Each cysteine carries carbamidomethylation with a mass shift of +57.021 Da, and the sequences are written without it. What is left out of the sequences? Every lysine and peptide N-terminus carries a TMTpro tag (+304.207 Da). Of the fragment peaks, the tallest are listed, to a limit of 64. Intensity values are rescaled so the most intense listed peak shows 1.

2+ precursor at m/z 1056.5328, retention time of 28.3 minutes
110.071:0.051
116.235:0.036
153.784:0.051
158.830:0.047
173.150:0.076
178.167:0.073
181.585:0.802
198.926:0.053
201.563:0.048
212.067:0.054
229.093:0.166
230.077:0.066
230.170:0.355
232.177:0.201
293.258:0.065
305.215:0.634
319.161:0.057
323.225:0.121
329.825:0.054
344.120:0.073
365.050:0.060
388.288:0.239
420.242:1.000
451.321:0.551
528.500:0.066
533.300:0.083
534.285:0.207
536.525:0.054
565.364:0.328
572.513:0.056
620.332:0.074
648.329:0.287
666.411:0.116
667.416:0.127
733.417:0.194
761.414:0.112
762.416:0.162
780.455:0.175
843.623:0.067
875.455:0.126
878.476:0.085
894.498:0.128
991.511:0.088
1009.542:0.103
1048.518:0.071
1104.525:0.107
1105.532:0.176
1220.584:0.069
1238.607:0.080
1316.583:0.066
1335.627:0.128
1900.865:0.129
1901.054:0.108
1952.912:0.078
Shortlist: {"N(+0.98)NNINNDNNNTNK": 0.98}
Elemental formula: C72[13C]14H140N24[15N]4O33; Monoisotopic mass: 2111.0489 Da; Bonds covered: 11 of 12; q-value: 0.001; Protein: AP2 domain transcription factor, putative (PF3D7_0613800, C6KSY0); Organism: Plasmodium falciparum; Order not fixed by the main ion series: N6-D7
Fragment matches:
  305.215 intact tag
  344.120 int NND
  420.242 b1
  451.321 y1
  534.285 b2
  565.364 y2
  620.332 a3
  648.329 b3
  666.411 y3
  733.417 a4
  761.414 b4
  780.455 y4
  875.455 b5
  894.498 y5
  991.511 y6-NH3
  1104.525 b7
  1220.584 y8-NH3

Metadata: This sample is of Plasmodium falciparum 3D7 origin. Experimental condition: strain: 3D7; material: schizonts; treatment: compound 2 for 2 h then washout for 15 min; extract: phosphopeptides (SMOAC TiO2 and Fe-NTA), high pH reversed-phase fraction; tmt mix: PKG-GFP control, pkg T695A and pkg T695E lines (rapamycin treated), 3 biological x 2 technical replicates; fraction: 4. The protein sample was treated with trypsin for digestion. Instrument: Orbitrap Eclipse, HCD.